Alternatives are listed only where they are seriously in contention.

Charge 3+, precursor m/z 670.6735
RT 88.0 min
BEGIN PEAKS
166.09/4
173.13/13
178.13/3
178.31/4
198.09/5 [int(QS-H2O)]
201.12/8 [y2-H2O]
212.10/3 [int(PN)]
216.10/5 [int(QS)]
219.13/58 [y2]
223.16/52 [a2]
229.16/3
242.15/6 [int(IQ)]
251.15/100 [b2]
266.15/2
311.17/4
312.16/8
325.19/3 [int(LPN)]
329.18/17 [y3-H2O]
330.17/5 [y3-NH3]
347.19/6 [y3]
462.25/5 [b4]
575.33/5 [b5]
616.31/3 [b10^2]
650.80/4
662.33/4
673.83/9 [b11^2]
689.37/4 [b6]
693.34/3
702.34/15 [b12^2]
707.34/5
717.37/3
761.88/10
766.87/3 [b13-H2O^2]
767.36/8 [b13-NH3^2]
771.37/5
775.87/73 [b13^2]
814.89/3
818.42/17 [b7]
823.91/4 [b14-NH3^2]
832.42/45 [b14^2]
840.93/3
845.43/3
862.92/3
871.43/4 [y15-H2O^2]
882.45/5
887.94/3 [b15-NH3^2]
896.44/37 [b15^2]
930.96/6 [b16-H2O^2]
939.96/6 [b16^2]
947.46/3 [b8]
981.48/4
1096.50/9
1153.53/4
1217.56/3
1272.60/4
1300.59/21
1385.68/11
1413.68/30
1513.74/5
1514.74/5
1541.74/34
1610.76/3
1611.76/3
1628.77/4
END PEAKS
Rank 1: HLPNLNEEQRN(deam)GFIQSL (99%)
Modified residues: deamidation on N11
Chemical formula: C87H136N26O29
Precursor error: +1.0 ppm
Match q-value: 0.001
Observed mass: 2008.999 Da

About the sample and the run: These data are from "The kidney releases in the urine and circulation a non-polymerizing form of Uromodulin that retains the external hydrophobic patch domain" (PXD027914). In terms of species, the sample is from Homo sapiens. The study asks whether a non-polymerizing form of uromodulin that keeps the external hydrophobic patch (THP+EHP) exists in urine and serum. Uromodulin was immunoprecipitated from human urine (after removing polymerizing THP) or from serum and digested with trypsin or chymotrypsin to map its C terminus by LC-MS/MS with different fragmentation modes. Sample conditions: method: Orbitrap Fusion Lumos, chymotrypsin digest, EThcD. For digestion, chymotrypsin was used. For these spectra the fragmentation method was HCD.